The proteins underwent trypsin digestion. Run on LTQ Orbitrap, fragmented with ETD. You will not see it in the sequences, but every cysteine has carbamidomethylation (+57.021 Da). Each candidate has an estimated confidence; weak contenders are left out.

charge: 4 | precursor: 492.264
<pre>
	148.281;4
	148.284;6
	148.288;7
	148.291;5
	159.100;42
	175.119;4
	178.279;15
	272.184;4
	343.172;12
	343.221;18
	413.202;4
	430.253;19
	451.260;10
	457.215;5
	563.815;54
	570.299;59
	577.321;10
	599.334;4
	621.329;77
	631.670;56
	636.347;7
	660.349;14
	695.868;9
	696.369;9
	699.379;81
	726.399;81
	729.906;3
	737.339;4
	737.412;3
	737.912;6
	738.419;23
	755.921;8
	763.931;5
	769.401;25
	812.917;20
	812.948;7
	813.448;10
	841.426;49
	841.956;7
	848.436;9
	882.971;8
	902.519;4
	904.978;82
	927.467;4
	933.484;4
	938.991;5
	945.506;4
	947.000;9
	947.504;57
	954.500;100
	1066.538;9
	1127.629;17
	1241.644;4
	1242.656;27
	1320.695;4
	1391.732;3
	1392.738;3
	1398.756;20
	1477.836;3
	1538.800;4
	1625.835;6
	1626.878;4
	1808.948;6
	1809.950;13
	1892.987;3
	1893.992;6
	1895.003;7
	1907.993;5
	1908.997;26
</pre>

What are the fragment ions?
  159.10 z1
  175.12 y1
  272.18 z2
  343.17 c4
  343.22 z3
  430.25 z4
  451.26 z8 2+
  457.22 c5
  563.82 z10 2+
  570.30 c6
  577.32 z5
  621.33 z11 2+
  631.67 z17 3+
  660.35 c12 2+
  695.87 c13 2+
  696.37 c13 2+ iso1
  699.38 z12 2+
  726.40 c7
  755.92 z13 2+
  769.40 c14 2+
  812.92 c15 2+
  812.95 z14 2+
  813.45 z14 2+ iso1
  841.43 c8
  848.44 c16 2+
  902.52 z8+H
  904.98 c17 2+
  947.00 z17 2+
  1066.54 c10
  1127.63 z10+H
  1241.64 z11
  1242.66 z11+H
  1398.76 z12+H
  1808.95 c17
  1809.95 c17 iso1
  1892.99 z17
  1893.99 z17+H
  1895.00 z17+H iso1

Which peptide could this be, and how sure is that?
1. GNPGNIRDQPRPAFSAIR, probability 99%

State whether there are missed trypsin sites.
1; cleavage was missed after R7.